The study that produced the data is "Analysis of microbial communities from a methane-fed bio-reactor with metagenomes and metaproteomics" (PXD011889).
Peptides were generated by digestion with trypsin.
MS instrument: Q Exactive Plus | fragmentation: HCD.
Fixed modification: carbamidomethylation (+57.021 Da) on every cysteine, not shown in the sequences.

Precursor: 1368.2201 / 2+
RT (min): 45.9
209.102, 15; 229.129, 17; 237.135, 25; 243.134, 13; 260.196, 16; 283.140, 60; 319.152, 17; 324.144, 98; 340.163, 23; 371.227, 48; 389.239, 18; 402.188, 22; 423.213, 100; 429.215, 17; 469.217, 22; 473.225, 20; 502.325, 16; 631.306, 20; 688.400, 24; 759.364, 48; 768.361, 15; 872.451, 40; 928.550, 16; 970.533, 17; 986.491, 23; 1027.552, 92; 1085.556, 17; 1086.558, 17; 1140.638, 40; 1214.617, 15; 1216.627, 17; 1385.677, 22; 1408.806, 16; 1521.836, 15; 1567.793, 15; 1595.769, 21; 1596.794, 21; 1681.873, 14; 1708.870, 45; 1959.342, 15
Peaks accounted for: 209.102 -> internal HA, 237.135 -> internal HV, 243.134 -> internal IE, 260.196 -> y2, 283.140 -> internal PGQ, 324.144 -> b2, 340.163 -> internal GPGQ, 371.227 -> y3-H2O, 389.239 -> y3, 423.213 -> b3, 429.215 -> internal WIE, 469.217 -> internal PGQW, 502.325 -> y4, 631.306 -> b5, 688.400 -> y5, 759.364 -> b6, 872.451 -> b7, 970.533 -> y8, 986.491 -> b8, 1027.552 -> y9, 1085.556 -> b9, 1086.558 -> b9 M+1, 1140.638 -> y10, 1214.617 -> b10, 1385.677 -> b13, 1521.836 -> y15, 1708.870 -> b16
Best match: WHVHAQINVEGGGPIIGPGQWIEIK, probability 0.99
Modified residues: none | Elemental formula: C127H191N35O33 | Theoretical neutral mass: 2734.4344 Da | Bond coverage: 16 of 24 | From protein: Methane monooxygenase/ammonia monooxygenase subunit B (LMG27198_06180, A0A9W6GU36) | Protein positions: 132-156 | Stretches of unproven order: W1-H2, H4-A5, P14-I15, P18-Q20, I24-K25